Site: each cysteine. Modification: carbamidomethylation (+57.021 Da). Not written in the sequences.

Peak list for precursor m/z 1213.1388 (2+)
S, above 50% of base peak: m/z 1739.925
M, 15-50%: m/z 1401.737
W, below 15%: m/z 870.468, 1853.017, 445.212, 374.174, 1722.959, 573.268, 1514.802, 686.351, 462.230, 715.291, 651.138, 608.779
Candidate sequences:
* (pyro)-QYVAQIPQLPNTEVWFQRPK (prob. 90%)
Modifications: cyclisation to pyroglutamate on the N-terminus
Molecular formula: C114H169N29O30
Theoretical neutral mass: 2424.2590 Da
Error: +1.7 ppm
Precursor neutral mass: 2424.263 Da
Annotated peaks:
b3	374.174
b4	445.212
b5	573.268
b6	686.351
y14^2	870.468
y11	1401.737
y12	1514.802
y14	1739.925
y15	1853.017

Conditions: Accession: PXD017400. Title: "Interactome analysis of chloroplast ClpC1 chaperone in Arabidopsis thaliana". Sample organism: Arabidopsis thaliana. The sample: material: rosette leaf, StrepTactin affinity eluate. Cleaved with trypsin. Instrument used: Q Exactive.